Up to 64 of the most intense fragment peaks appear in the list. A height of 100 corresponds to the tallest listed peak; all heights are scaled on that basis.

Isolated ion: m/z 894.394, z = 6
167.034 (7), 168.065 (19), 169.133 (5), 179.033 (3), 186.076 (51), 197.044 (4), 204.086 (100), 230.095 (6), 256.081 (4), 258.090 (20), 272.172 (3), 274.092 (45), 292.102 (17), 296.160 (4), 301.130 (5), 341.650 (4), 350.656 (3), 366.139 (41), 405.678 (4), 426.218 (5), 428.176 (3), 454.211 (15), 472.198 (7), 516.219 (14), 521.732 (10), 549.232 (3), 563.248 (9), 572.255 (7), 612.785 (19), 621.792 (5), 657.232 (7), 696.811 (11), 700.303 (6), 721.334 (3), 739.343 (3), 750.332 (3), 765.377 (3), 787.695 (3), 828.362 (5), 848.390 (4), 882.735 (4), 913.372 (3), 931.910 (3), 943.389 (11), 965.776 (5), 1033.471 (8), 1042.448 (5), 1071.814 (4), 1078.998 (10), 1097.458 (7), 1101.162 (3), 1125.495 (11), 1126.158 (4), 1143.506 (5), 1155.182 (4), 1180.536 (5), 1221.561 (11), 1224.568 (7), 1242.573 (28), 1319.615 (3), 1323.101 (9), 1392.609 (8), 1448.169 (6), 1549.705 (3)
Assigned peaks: no assignments
Top hit: not identified
Measured neutral mass: 5360.320 Da

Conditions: Conditions of this sample: material: plasma. Peptides were produced with trypsin as the protease. Frag. method: HCD.